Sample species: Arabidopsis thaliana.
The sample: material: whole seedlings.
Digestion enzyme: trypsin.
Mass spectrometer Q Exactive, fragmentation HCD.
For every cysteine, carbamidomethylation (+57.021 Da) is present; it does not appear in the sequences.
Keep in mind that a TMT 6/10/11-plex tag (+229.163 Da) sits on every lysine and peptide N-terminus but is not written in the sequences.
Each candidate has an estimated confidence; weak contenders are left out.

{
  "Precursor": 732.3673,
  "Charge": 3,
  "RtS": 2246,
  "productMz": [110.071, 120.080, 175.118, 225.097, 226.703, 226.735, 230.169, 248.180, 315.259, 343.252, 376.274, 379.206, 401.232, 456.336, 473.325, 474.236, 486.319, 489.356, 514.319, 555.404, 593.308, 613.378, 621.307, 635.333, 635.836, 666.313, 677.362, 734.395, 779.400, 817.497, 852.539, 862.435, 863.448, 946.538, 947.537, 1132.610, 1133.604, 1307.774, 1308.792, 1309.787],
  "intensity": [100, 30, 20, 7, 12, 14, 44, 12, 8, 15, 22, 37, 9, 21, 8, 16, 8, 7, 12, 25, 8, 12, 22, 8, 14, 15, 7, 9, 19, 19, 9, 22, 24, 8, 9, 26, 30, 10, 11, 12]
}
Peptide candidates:
#1 ILVFDEADHM(+15.99)LATDGFR: 0.99
Modifications: oxidation on M10
Elemental formula: C95[13C]4H152N23[15N]O30S
Precursor mass error: -6.0 ppm
Matched intensity: 66%
Cleavages seen: 11 of 16
Precursor neutral mass: 2194.080 Da
Marked peaks: 110.071 immonium H, 230.169 tag ion, 379.206 y3, 1133.604 b8 isotope, 120.080 immonium F, 1132.610 b8, 555.404 b3, 863.448 y8-64 isotope, 862.435 y8-64, 456.336 b2, 175.118 y1, 779.400 y7, 817.497 b5, 343.252 b1, 666.313 y6, 947.537 b6 isotope, 315.259 a1, 635.333 b9^2, 946.538 b6